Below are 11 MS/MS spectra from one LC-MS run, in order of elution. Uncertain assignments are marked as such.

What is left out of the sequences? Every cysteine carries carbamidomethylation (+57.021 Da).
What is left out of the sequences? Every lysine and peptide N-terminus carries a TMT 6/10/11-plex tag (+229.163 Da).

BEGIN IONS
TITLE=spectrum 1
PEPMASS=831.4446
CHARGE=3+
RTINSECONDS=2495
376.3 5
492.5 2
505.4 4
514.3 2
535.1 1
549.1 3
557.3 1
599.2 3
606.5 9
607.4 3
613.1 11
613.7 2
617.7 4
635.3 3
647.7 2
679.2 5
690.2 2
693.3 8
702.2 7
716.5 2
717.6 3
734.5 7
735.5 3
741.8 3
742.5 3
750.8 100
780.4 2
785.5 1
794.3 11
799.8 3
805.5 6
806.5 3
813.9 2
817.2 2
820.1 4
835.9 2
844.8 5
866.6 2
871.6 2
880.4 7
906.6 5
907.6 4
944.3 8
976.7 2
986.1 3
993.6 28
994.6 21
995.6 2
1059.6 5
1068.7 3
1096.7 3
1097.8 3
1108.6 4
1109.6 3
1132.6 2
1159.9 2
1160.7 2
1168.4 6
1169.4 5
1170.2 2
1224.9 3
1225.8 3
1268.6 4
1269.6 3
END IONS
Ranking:
* QRPLTASLQCN[Deamidated]STAQTEK, 0.95
Taxon: Homo sapiens
Matched peaks:
376.3 y1
505.4 y2
606.5 y3
734.5 y4
805.5 y5
906.6 y6
993.6 y7
1108.6 y8
1268.6 y9
1096.7 b8
1224.9 b9
613.1 b9++
750.8 b11++
794.3 b12++
944.3 b15++
607.4 y3 iso1
735.5 y4 iso1
806.5 y5 iso1
907.6 y6 iso1
1109.6 y8 iso1
1225.8 b9 iso1
1269.6 y9 iso1

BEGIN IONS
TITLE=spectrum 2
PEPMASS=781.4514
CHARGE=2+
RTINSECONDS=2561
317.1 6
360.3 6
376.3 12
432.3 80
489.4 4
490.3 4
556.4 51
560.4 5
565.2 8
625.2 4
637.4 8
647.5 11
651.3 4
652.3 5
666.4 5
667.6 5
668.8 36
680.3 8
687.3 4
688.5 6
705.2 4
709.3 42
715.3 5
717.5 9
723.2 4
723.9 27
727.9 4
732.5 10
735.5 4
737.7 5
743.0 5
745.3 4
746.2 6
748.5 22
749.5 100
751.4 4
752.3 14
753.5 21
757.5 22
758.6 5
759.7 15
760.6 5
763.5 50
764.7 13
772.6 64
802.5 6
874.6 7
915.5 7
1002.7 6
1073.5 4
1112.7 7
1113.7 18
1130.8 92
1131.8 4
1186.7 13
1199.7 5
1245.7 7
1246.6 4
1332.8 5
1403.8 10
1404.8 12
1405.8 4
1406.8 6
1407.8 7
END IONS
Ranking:
* SN[Deamidated]QQNLGTIK, 0.95
Taxon: Homo sapiens
Matched peaks:
376.3 y1
489.4 y2
647.5 y4
874.6 y6
1002.7 y7
1130.8 y8
1245.7 y9
317.1 b1
432.3 b2
560.4 b3
688.5 b4
802.5 b5
915.5 b6
1073.5 b8
1186.7 b9
1112.7 y8-H2O
1113.7 y8-NH3
772.6 precursor-H2O++
1131.8 y8 iso1
1246.6 y9 iso1

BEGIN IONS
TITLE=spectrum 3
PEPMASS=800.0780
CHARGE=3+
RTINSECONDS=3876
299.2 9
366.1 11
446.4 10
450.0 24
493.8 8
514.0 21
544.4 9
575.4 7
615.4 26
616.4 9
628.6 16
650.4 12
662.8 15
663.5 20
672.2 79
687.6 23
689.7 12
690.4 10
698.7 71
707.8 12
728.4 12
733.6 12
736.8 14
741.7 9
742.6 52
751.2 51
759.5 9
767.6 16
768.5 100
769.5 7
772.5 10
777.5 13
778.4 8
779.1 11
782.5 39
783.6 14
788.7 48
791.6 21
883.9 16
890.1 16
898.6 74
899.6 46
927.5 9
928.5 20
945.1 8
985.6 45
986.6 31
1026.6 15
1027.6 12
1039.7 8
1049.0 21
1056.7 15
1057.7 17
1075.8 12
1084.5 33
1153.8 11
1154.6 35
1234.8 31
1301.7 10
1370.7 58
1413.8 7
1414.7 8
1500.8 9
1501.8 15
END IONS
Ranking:
* PAETNANVDNSASPSVAQLAGR, 0.90
Taxon: Homo sapiens
Matched peaks:
544.4 y5
615.4 y6
898.6 y9
450.0 y9++
985.6 y10
1056.7 y11
736.8 y15++
742.6 b5
927.5 b7
1026.6 b8
514.0 b8++
672.2 b11++
1413.8 b12
707.8 b12++
1500.8 b13
751.2 b13++
1049.0 b19++
1084.5 b20++
698.7 b12-H2O++
299.2 a1
628.6 b10++ or b4
616.4 y6 iso1
899.6 y9 iso1
986.6 y10 iso1
1027.6 b8 iso1
1414.7 b12 iso1

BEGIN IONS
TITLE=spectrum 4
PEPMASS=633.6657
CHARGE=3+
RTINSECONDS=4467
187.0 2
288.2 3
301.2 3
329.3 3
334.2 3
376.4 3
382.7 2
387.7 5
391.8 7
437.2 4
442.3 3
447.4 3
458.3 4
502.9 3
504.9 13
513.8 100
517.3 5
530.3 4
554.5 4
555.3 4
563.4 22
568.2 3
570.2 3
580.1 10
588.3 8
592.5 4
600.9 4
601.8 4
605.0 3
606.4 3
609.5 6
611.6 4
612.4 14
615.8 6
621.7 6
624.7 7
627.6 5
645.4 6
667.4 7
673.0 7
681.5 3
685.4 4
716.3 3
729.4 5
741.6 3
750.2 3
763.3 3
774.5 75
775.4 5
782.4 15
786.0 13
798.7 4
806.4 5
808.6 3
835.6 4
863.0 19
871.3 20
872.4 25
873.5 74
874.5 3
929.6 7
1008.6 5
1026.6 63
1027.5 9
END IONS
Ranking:
* ASEAGEVPFN[Deamidated]HEILR, 0.99
Taxon: Homo sapiens
Matched peaks:
288.2 y2
530.3 y4
667.4 y5
782.4 y6
929.6 y7
1026.6 y8
513.8 y8++
563.4 y9++
301.2 b1
517.3 b3
588.3 b4
645.4 b5
774.5 b6
873.5 b7
685.4 b11++
806.4 b13++
863.0 b14++
1008.6 y8-H2O
504.9 y13+++ or y8-H2O++
775.4 b6 iso1
874.5 b7 iso1
1027.5 y8 iso1

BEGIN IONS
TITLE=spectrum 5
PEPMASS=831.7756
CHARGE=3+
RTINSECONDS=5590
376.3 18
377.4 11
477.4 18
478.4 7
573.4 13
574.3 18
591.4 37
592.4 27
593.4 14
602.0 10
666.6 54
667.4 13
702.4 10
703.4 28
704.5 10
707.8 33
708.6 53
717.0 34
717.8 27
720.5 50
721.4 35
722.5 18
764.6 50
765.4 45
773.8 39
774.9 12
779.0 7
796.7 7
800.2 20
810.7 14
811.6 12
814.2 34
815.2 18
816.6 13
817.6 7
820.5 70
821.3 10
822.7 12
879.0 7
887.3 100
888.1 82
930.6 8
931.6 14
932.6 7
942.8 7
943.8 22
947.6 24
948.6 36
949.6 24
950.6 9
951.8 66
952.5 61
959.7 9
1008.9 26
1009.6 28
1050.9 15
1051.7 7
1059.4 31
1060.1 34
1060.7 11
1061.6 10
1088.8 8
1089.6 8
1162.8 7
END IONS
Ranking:
* VHSIEYEN[Deamidated]ETLNLENTK with an M+1 precursor, 0.60
* ISPLCHNLFALYDENTK, 0.20
* VHSIEYENETLN[Deamidated]LENTK with an M+1 precursor, 0.05
Matched peaks, taking the likeliest candidate:
376.3 y1
477.4 y2
591.4 y3
720.5 y4
947.6 y6
1060.7 y7
602.0 b8++
717.0 b10++
773.8 b11++
887.3 b13++
951.8 b14++
1008.9 b15++
1059.4 b16++
573.4 y3-H2O
574.3 y3-NH3
702.4 y4-H2O
816.6 y5-NH3
764.6 b11-H2O++
666.6 b4 or b9++
703.4 y10++ or y4-NH3
930.6 y6-NH3 or a6
478.4 y2 iso1
817.6 y5-NH3 iso1

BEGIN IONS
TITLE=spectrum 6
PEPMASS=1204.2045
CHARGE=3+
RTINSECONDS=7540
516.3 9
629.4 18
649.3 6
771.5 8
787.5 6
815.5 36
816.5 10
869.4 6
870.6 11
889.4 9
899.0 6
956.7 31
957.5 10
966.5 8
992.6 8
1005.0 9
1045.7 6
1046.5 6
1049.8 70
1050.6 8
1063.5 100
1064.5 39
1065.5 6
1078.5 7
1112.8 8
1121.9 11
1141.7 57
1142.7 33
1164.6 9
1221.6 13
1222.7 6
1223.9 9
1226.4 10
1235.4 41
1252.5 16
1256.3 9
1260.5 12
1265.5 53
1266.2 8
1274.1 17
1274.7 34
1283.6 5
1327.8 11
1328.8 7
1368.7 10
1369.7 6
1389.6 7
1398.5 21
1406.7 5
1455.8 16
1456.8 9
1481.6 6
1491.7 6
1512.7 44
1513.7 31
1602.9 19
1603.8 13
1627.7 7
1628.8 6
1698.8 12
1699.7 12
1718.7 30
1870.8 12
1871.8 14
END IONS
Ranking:
* TGQIWPN[Deamidated]DGEGAFHGDADGSFGTPPGYGCAADR, 0.85
Taxon: Homo sapiens
Matched peaks:
649.3 y6
869.4 y8
966.5 y9
1063.5 y10
1164.6 y11
1221.6 y12
1368.7 y13
1455.8 y14
1512.7 y15
1627.7 y16
1698.8 y17
1870.8 y19
1235.4 y25++
1398.5 y28++
1491.7 y29++
516.3 b3
629.4 b4
815.5 b5
956.7 b16++
992.6 b17++
1049.8 b18++
1121.9 b20++
1223.9 b22++
1274.7 b23++
1481.6 b27++
1718.7 b32++
1045.7 y10-H2O
1283.6 y26-H2O++
1389.6 y28-H2O++
787.5 a5
816.5 b5 iso1
1064.5 y10 iso1
1222.7 y12 iso1
1369.7 y13 iso1
1513.7 y15 iso1
1628.8 y16 iso1
1699.7 y17 iso1
1871.8 y19 iso1

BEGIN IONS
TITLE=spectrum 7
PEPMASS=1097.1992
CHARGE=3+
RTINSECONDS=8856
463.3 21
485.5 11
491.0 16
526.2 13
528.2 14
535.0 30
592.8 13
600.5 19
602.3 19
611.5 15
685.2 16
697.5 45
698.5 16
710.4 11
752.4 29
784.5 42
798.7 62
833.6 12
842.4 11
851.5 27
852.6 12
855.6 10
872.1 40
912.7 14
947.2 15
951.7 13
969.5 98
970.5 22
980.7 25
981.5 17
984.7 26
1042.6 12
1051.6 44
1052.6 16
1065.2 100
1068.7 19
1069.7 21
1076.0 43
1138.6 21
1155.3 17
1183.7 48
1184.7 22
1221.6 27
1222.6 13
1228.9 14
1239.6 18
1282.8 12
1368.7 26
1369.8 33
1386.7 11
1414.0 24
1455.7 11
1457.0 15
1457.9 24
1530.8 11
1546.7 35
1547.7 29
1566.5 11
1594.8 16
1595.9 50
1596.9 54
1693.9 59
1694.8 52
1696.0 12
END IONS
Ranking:
* ETYEVEASTFCFPESVDVGGASPHSK with an M+1 precursor, 0.99
Taxon: Homo sapiens
Matched peaks:
463.3 y2
600.5 y3
697.5 y4
784.5 y5
855.6 y6
912.7 y7
969.5 y8
485.5 y8++
1068.7 y9
535.0 y9++
1183.7 y10
1282.8 y11
1369.8 y12
1595.9 y14
798.7 y14++
872.1 y15++
1076.0 y18++
1155.3 y20++
752.4 b4
851.5 b5
980.7 b6
491.0 b6++
1051.6 b7
1138.6 b8
1239.6 b9
1386.7 b10
1546.7 b11
1693.9 b12
1414.0 b24++
1221.6 b9-H2O
1368.7 b10-H2O
698.5 y4 iso1
852.6 b5 iso1
970.5 y8 iso1
981.5 b6 iso1
1052.6 b7 iso1
1184.7 y10 iso1
1222.6 b9-H2O iso1
1547.7 b11 iso1
1596.9 y14 iso1
1694.8 b12 iso1

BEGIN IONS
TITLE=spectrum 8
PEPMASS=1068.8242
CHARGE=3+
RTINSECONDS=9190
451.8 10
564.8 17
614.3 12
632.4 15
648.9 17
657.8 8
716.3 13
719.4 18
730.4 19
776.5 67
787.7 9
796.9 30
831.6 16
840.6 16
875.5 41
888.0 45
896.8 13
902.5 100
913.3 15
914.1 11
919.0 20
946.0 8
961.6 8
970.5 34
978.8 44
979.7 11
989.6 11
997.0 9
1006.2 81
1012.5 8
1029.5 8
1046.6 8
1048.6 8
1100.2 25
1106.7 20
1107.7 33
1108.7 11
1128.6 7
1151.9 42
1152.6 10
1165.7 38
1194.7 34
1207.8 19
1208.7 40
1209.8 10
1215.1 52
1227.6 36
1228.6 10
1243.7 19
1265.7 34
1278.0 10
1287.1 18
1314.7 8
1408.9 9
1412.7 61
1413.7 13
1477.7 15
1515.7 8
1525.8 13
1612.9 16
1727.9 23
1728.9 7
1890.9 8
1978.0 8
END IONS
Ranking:
* FSHDADPEVSYN[Deamidated]SIFAMGMVGSGTNNAR, 0.98
Taxon: Homo sapiens
Matched peaks:
632.4 y6
719.4 y7
776.5 y8
875.5 y9
1194.7 y12
1265.7 y13
1412.7 y14
1525.8 y15
1612.9 y16
1727.9 y17
1890.9 y18
946.0 y18++
1978.0 y19
989.6 y19++
1151.9 y22++
902.5 b6
451.8 b6++
1128.6 b8
564.8 b8++
1227.6 b9
1314.7 b10
657.8 b10++
1477.7 b11
796.9 b12++
840.6 b13++
896.8 b14++
970.5 b15++
1006.2 b16++
1100.2 b18++
1165.7 b19++
1215.1 b20++
1243.7 b21++
1287.1 b22++
1515.7 b27++
1046.6 y11-NH3
888.0 b14-H2O++
961.6 b15-H2O++
997.0 b16-H2O++
614.3 y6-H2O or b9++
1228.6 b9 iso1
1413.7 y14 iso1
1728.9 y17 iso1

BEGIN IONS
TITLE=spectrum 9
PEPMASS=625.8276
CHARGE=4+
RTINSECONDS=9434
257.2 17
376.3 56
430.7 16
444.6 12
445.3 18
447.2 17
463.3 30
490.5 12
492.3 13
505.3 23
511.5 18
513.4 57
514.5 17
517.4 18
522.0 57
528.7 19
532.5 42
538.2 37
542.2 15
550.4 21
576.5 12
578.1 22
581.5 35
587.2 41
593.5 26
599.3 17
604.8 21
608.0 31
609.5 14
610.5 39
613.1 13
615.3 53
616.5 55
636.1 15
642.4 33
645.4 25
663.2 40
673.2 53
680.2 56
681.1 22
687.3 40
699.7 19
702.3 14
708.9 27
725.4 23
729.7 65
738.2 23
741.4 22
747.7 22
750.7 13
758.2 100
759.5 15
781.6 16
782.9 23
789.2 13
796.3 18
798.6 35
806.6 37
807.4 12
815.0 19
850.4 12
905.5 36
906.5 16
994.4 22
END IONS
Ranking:
* DDGQLFHIDFGHFLDHK with an M+1 precursor, 0.99
Taxon: Homo sapiens
Matched peaks:
376.3 y1
513.4 y2
257.2 y2++
741.4 y4
615.3 y8++
673.2 y9++
729.7 y10++
532.5 y11+++
581.5 y12+++
517.4 b3
645.4 b4
905.5 b6
522.0 b7++
636.1 b9++
738.2 b11++
806.6 b12++
538.2 b12+++
587.2 b13+++
663.2 b15+++
514.5 y2 iso1
906.5 b6 iso1

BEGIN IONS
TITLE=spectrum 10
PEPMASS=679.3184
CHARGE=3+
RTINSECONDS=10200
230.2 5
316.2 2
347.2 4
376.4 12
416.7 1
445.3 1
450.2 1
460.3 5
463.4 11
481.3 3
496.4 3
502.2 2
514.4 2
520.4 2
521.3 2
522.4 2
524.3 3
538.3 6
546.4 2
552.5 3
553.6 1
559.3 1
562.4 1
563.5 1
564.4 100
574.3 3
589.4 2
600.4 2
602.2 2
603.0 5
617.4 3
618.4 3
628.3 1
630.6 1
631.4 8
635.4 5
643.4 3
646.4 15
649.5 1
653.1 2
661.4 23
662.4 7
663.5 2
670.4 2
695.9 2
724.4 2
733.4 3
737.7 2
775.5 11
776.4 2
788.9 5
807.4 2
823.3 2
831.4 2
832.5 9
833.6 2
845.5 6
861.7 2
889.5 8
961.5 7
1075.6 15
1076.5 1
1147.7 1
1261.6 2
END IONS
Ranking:
* DCIDVGWWEGELN[Deamidated]GR, 0.95
Taxon: Homo sapiens
Matched peaks:
347.2 y3
460.3 y4
646.4 y6
775.5 y7
961.5 y8
481.3 y8++
574.3 y9++
603.0 y10++
618.4 b3
733.4 b4
832.5 b5
889.5 b6
1075.6 b7
538.3 b7++
1261.6 b8
631.4 b8++
695.9 b9++
788.9 b11++
845.5 b12++
643.4 y11-H2O++
776.4 y7 iso1
833.6 b5 iso1
1076.5 b7 iso1

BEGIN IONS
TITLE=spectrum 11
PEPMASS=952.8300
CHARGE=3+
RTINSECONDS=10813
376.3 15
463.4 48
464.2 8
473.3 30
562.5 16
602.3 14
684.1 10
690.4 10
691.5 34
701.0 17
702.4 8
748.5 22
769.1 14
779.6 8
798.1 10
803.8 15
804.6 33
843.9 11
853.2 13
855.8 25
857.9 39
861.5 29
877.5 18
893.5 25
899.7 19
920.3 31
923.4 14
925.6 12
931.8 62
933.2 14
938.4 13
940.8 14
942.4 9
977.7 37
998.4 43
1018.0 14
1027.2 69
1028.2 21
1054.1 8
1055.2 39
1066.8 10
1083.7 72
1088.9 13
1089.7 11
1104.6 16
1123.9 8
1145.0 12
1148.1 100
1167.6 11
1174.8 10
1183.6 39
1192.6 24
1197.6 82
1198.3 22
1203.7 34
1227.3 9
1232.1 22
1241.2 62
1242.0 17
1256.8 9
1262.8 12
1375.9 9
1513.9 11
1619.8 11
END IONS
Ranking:
* HPSVESVVQCEIDEDVIQ[Deamidated]VSK, 0.80
Matched peaks:
376.3 y1
463.4 y2
562.5 y3
691.5 y4
804.6 y5
1262.8 y9
1375.9 y10
779.6 b5
1192.6 b9
798.1 b12++
855.8 b13++
920.3 b14++
977.7 b15++
1027.2 b16++
1083.7 b17++
1148.1 b18++
1241.2 b20++
1018.0 b16-H2O++
464.2 y2 iso1

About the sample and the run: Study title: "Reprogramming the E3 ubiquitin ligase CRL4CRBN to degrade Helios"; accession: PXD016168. The origin of the sample is Homo sapiens. Proteins were cut into peptides with trypsin. Instrument and fragmentation method: Orbitrap Fusion Lumos, CID. Fragments were measured at unit resolution, so match them within 0.5 m/z.